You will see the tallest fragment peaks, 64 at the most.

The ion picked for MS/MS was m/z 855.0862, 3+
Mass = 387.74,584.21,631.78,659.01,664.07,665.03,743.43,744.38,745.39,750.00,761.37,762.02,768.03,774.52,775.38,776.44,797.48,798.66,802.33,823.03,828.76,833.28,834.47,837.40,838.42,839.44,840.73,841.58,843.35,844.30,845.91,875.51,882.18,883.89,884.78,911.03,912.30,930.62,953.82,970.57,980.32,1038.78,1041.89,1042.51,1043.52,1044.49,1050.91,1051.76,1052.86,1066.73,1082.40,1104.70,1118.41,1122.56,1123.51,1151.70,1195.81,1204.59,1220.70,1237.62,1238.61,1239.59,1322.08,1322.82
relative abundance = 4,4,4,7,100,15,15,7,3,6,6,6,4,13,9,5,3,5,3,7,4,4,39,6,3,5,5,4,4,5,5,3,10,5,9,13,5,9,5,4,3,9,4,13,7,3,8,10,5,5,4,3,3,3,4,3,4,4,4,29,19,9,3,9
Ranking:
1. GSTGPAGIRGPNGDAGRP(ox)GEP(ox)GLMGPR: 25%
2. GSTGPAGIRGPNGDAGRP(ox)GEPGLM(ox)GPR: 5%
3. none of these: 70%
Neutral mass: 2562.237 Da
Identified fragments, taking the likeliest candidate: {"y13++": 664.07, "b14": 1237.62, "b14 isotope": 1238.61, "y7": 743.43, "y10": 1042.51, "b20++": 911.03, "y10 isotope": 1043.52, "y7 isotope": 744.38, "b17++": 761.37, "y15++": 750.00, "y18++": 883.89, "b9": 797.48, "b13": 1122.56}

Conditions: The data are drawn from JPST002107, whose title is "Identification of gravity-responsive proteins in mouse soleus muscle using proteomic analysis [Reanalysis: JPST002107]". The sample analysed here came from Mus musculus. Recorded for this sample: strain: C57BL/6J; material: soleus muscle; treatment: hypergravity. Protein cleavage by trypsin. These spectra were measured on LTQ Orbitrap Elite. Expect fragment mass errors of up to 0.5 m/z.